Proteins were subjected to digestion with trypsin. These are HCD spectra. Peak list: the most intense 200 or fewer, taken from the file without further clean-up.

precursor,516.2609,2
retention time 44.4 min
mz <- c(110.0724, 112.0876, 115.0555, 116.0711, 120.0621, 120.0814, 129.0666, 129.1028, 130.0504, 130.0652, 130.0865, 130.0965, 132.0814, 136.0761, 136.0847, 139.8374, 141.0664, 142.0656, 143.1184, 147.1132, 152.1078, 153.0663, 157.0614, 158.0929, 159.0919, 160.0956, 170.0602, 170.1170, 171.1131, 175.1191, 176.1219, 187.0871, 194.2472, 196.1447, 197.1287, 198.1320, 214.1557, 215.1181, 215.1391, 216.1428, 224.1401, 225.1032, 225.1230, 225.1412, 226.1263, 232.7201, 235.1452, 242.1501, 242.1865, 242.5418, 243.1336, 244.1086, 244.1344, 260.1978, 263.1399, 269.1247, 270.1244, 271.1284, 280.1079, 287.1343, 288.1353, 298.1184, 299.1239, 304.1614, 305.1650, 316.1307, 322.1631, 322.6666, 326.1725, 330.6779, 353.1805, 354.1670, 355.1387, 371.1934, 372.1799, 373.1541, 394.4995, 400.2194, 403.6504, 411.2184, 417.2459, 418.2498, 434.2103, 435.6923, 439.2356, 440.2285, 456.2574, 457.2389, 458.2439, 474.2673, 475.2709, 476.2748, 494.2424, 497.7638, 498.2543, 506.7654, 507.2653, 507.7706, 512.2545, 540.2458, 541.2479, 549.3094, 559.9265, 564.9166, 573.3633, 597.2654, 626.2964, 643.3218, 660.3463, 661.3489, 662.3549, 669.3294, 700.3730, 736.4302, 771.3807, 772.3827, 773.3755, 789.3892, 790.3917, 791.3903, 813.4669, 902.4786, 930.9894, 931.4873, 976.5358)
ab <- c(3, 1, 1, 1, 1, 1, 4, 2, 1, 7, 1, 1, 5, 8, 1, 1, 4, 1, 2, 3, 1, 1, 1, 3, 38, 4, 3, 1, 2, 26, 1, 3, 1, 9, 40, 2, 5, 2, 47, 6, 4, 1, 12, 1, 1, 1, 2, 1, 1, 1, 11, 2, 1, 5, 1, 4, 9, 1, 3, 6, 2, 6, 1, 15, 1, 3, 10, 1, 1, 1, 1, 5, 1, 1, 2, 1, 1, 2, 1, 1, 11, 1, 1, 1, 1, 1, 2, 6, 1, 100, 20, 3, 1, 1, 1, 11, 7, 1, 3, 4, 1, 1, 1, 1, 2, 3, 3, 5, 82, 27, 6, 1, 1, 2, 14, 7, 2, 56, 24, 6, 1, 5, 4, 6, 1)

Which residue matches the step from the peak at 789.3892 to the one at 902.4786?
Taking the difference yields 113.0894, in agreement with leucine or isoleucine (L/I), residue mass 113.0841.

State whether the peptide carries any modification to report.
Yes, it is modified: deamidation on Q1.

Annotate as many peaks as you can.
- y1 +R, 175.1191
- y2 +E, 304.1614
- y3 +L, 417.2459
- y4 +G, 474.2673
- y5 +W, 660.3463
- y5++, 330.6779
- y6 +E, 789.3892
- y7 +L, 902.4786
- b2 +Q(deam)L, 243.1336
- b3 +E, 372.1799
- y1-NH3, 158.0929
- y2-NH3, 287.1343
- y3-NH3, 400.2194
- y4-H2O, 456.2574
- y4-NH3, 457.2389
- y5-NH3, 643.3218
- y5-NH3++, 322.1631
- y6-H2O, 771.3807
- b2-H2O, 225.1230
- b3-H2O, 354.1670
- b4-H2O, 540.2458
- b5-H2O, 597.2654
- a2, 215.1391
- GL-CO internal, 143.1184
- GL internal, 171.1131
- WG internal, 244.1086
- EW-CO internal, 288.1353
- EW-H2O internal, 298.1184
- EW internal, 316.1307
- imm. R-NH3, 112.0876
- imm. W, 159.0919
- imm. W iso1, 160.0956
- y1 iso1, 176.1219
- a2 iso1, 216.1428
- b2-H2O iso1, 226.1263
- b2 iso1, 244.1344
- EW-H2O internal iso1, 299.1239
- y2 iso1, 305.1650
- y5-NH3++ iso1, 322.6666
- y3 iso1, 418.2498
- y4-NH3 iso1, 458.2439
- y4 iso1, 475.2709
- y4 iso2, 476.2748
- b4-H2O iso1, 541.2479
- y5 iso1, 661.3489
- y5 iso2, 662.3549
- y6-H2O iso1, 772.3827
- y6 iso1, 790.3917
- y6 iso2, 791.3903

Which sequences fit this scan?
Q(deam)LEWGLER
Estimated confidence: secure
Also possible: none found

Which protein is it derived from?
Complement component C6 (C6, P13671), residues 842 to 849.

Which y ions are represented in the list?
y1, y2, y3, y4, y5, y6 and y7.